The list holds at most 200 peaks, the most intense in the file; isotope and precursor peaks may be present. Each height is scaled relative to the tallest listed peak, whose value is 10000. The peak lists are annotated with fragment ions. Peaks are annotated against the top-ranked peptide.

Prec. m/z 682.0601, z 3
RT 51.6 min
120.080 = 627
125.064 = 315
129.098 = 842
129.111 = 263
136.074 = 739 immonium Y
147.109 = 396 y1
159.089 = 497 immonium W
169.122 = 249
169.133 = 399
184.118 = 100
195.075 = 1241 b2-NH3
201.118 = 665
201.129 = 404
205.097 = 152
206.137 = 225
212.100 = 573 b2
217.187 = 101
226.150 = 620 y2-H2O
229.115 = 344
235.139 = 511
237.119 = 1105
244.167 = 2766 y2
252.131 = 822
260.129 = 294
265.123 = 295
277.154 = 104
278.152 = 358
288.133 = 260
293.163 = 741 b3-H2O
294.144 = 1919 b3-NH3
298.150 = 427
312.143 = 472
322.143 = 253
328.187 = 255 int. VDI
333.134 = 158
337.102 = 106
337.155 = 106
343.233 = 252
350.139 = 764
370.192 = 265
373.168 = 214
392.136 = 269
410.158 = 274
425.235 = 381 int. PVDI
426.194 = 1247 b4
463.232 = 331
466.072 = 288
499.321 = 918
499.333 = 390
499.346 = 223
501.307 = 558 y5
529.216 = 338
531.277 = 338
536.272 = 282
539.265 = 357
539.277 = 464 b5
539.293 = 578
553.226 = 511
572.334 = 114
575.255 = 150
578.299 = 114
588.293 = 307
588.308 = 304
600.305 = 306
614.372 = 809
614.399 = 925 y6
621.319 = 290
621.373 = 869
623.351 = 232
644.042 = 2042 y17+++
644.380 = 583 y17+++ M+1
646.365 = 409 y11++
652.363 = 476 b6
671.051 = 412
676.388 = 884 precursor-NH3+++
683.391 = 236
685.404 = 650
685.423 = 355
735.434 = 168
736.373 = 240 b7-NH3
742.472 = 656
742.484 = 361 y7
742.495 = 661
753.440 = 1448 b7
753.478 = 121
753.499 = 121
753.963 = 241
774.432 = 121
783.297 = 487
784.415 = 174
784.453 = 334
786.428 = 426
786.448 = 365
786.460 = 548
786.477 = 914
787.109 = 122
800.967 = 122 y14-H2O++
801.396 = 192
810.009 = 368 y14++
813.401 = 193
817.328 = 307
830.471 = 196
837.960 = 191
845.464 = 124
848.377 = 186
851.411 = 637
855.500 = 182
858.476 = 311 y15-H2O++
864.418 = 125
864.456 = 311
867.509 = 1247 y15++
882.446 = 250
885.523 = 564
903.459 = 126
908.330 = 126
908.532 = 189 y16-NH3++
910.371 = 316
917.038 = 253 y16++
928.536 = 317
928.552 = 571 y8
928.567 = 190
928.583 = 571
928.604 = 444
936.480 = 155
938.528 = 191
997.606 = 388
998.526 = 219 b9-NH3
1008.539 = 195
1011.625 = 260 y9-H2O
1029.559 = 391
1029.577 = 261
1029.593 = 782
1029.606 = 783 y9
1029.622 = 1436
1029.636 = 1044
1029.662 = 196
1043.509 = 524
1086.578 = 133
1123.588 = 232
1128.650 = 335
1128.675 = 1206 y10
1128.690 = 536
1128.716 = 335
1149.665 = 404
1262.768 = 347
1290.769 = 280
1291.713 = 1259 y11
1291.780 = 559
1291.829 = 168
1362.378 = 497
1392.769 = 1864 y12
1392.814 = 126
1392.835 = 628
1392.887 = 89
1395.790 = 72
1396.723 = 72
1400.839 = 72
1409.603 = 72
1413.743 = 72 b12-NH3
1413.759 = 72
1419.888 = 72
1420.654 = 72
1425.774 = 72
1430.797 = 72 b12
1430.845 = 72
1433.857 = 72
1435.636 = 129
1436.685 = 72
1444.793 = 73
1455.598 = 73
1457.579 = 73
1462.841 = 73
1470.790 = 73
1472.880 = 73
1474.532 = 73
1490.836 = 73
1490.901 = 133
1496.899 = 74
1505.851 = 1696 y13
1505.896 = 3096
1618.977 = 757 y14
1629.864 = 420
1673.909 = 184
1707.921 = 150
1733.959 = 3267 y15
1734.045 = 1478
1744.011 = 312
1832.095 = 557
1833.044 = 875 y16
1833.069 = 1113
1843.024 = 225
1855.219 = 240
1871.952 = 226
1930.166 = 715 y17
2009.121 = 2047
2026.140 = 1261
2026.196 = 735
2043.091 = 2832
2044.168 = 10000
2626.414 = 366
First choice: NPVDILTYVTWKLSGLPK (confidence 99%)
Molecular formula: C97H154N22O26
Share of listed intensity explained: 34%
Cleavages seen: 15 of 17
Protein's organism: Homo sapiens

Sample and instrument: This one is from Homo sapiens. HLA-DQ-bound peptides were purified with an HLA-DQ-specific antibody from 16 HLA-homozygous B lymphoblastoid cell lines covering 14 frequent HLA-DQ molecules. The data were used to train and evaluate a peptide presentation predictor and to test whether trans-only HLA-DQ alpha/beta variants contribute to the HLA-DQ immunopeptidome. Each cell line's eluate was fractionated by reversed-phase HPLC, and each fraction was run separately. Recorded for this sample: run type: fraction series; strain: IHW09013; material: HLA-homozygous B lymphoblastoid cells; medium: RPMI with 15% fetal bovine serum and sodium pyruvate; extract: HLA-DQ-bound peptides (SPVL3 antibody affinity eluate); fraction: RP-HPLC fraction 29. The peptides were not produced by a protease digestion step. Acquired on TripleTOF 5600.